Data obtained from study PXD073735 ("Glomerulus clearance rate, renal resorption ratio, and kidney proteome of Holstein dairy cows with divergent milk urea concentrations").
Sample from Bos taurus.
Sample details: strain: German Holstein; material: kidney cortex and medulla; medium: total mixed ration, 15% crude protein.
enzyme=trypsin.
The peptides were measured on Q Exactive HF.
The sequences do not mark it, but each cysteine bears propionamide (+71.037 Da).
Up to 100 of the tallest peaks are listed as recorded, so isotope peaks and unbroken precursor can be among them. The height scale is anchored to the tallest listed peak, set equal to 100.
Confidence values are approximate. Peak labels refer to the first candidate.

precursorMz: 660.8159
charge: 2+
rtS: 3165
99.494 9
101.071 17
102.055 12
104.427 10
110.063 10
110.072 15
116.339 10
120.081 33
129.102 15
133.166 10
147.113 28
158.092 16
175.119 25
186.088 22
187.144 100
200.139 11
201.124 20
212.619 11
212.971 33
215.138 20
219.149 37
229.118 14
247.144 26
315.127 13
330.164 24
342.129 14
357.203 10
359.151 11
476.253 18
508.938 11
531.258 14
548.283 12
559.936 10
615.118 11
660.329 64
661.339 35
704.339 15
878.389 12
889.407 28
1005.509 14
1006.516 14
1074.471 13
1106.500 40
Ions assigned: 187.144 (a(2)); 1106.500 (y(9)); 147.113 (y(1)); 330.164 (b(3)); 215.138 (b(2)); 476.253 (y(4)); 129.102 (y(1)-18); 704.339 (y(6)); 878.389 (y(7))
Possible peptides: {"TIDLCNNPMTK": "secure, 99%"}
Backbone bonds with an ion: 6 of 10
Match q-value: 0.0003
Source protein: UDP-glucose ceramide glucosyltransferase-like 1 (UGGT1, A0AAA9TE87)
Taxon: Bos taurus
Residues whose order the peaks leave open: T1-I2, P8-T10